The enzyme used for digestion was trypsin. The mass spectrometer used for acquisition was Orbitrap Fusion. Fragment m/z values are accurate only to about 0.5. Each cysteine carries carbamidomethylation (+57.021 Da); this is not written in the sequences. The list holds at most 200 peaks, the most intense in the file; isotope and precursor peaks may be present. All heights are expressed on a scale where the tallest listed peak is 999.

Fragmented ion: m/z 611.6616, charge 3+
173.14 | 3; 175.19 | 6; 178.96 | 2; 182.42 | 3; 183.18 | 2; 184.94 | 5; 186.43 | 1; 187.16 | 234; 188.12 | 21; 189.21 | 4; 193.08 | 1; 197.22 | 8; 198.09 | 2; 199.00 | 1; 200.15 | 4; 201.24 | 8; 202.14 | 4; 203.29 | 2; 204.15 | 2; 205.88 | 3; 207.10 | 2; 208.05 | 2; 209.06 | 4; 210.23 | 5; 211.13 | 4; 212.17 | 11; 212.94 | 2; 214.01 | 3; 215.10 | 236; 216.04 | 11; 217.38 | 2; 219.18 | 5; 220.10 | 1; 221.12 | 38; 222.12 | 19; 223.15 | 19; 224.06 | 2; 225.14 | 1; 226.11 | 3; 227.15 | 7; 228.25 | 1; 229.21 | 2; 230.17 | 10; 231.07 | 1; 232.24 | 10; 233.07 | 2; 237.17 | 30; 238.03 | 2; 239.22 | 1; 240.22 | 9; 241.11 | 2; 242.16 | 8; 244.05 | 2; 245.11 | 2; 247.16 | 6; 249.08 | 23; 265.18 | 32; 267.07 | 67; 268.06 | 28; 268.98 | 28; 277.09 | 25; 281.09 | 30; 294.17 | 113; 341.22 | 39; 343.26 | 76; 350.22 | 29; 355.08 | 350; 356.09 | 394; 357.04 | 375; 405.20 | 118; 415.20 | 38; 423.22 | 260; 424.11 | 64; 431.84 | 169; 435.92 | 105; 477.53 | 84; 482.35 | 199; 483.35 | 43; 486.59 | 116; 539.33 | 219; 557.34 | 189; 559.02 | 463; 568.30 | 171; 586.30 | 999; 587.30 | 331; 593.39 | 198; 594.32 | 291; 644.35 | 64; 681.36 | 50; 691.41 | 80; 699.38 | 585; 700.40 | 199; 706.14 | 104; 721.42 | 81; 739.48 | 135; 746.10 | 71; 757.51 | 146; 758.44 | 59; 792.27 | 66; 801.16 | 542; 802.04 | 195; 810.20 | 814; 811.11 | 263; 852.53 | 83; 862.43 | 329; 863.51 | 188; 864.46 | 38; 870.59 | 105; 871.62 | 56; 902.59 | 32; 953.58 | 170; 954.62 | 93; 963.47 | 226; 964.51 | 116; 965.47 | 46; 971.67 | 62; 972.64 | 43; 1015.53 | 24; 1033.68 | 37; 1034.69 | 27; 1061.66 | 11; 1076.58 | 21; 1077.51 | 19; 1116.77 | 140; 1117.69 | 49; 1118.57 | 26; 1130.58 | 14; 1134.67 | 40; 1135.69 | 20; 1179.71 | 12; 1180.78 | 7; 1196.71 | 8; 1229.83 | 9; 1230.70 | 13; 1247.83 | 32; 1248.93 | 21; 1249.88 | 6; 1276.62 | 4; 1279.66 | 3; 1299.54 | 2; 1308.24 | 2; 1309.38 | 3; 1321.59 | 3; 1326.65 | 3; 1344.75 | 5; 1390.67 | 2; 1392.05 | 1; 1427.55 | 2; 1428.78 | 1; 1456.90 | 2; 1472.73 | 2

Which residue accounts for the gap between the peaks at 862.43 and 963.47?
Here the gap is 101.04, a match for threonine (T) with its residue mass of 101.05.

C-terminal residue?
K (lysine).

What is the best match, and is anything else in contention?
TIQTISLLTYLYEM[Oxidation]K (very high, 99%)

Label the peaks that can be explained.
| m/z | ion |
|---|---|
| 294.17 | y2 |
| 423.22 | y3 |
| 586.30 | y4 |
| 699.38 | y5 |
| 350.22 | y5++ |
| 862.43 | y6 |
| 431.84 | y6++ |
| 963.47 | y7 |
| 482.35 | y7++ |
| 1076.58 | y8 |
| 746.10 | y12++ |
| 810.20 | y13++ |
| 215.10 | b2 |
| 343.26 | b3 |
| 557.34 | b5 |
| 644.35 | b6 |
| 757.51 | b7 |
| 870.59 | b8 |
| 435.92 | b8++ |
| 971.67 | b9 |
| 486.59 | b9++ |
| 1134.67 | b10 |
| 1247.83 | b11 |
| 706.14 | b12++ |
| 277.09 | y2-NH3 |
| 405.20 | y3-H2O |
| 681.36 | y5-H2O |
| 801.16 | y13-H2O++ |
| 739.48 | b7-H2O |
| 852.53 | b8-H2O |
| 953.58 | b9-H2O |
| 477.53 | b9-H2O++ |
| 559.02 | b10-H2O++ |
| 187.16 | a2 |
| 568.30 | y4-H2O or b10++ |
| 424.11 | y3 M+1 |
| 587.30 | y4 M+1 |
| 700.40 | y5 M+1 |
| 758.44 | b7 M+1 |
| 863.51 | y6 M+1 |
| 871.62 | b8 M+1 |
| 954.62 | b9-H2O M+1 |
| 964.51 | y7 M+1 |
| 972.64 | b9 M+1 |
| 1135.69 | b10 M+1 |
| 1248.93 | b11 M+1 |

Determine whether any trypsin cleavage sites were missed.
No missed sites.

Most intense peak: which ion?
The m/z 586.30 peak is y4, meaning the last 4 residues (YEMK), charge 1+.

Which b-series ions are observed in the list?
b2, b3, b5, b6, b7, b8, b9, b10, b11 and b12.

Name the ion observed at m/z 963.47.
The peak at m/z 963.47 is assigned to y7, which represents the last 7 residues (TYLYEMK), charge 1+.